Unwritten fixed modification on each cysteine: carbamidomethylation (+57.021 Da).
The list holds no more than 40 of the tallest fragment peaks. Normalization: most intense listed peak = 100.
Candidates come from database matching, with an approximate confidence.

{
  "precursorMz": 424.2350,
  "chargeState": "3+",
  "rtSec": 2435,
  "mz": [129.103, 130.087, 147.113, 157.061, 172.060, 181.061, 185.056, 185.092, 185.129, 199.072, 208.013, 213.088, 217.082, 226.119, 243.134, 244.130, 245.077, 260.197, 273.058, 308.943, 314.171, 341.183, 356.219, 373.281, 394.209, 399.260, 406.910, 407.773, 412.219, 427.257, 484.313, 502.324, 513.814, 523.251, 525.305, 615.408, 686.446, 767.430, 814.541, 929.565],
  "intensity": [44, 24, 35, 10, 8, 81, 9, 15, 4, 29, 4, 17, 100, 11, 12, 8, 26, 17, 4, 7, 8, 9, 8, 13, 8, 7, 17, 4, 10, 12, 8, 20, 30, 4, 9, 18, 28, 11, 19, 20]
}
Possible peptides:
- DEPDKAIELLK (99%)
Chemical formula: C56H95N13O20 | Precursor mass error: +1.2 ppm | Share of listed intensity explained: 72% | Bonds covered: 9 of 10 | From protein: Interferon-induced protein with tetratricopeptide repeats 2 (IFIT2, P09913) | Protein's organism: Homo sapiens | Precursor neutral mass: 1269.683 Da | Stretches of unproven order: D1-E2
Peak labels: 147.113 = y1, 260.197 = y2, 373.281 = y3, 502.324 = y4, 615.408 = y5, 686.446 = y6, 814.541 = y7, 407.773 = y7^2, 929.565 = y8, 513.814 = y9^2, 245.077 = b2, 129.103 = y1-18, 130.087 = y1-17, 484.313 = y4-18, 399.260 = y7-17^2, 217.082 = a2, 185.092 = int(PD-28), 185.129 = int(AI), 213.088 = int(PD), 243.134 = int(IE), 244.130 = int(DK), 314.171 = int(AIE), 341.183 = int(PDK), 356.219 = int(IEL), 412.219 = int(PDKA), 427.257 = int(AIEL), 525.305 = int(PDKAI)

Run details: The sample was obtained from Homo sapiens. Peptides were produced with trypsin as the protease. Fragmentation type: HCD.